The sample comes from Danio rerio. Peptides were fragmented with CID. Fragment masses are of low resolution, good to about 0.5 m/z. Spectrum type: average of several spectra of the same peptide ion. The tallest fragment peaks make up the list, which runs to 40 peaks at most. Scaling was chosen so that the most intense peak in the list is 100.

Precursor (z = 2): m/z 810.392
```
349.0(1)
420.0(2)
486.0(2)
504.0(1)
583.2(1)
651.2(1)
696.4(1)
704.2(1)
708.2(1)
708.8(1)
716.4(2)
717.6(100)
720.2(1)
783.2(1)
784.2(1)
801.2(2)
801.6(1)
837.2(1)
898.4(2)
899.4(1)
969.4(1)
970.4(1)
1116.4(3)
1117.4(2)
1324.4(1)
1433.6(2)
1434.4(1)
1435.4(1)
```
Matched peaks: 420.0 y4, 583.2 y5, 717.6 y13²⁺, 801.2 parent-H2O²⁺, 898.4 y8, 899.4 y8+i, 1116.4 y10, 1117.4 y10+i
Interpretation: SVPGYFADSLYAAMK, 0.99
Modified residues: none
Chemical formula: C75H110N16O22S
Calculated mass: 1618.7701 Da
Intensity explained: 82%
Order not shown by the fragments: S1-V2, P3-Y5, F6-A7, D8-L10, A12-K15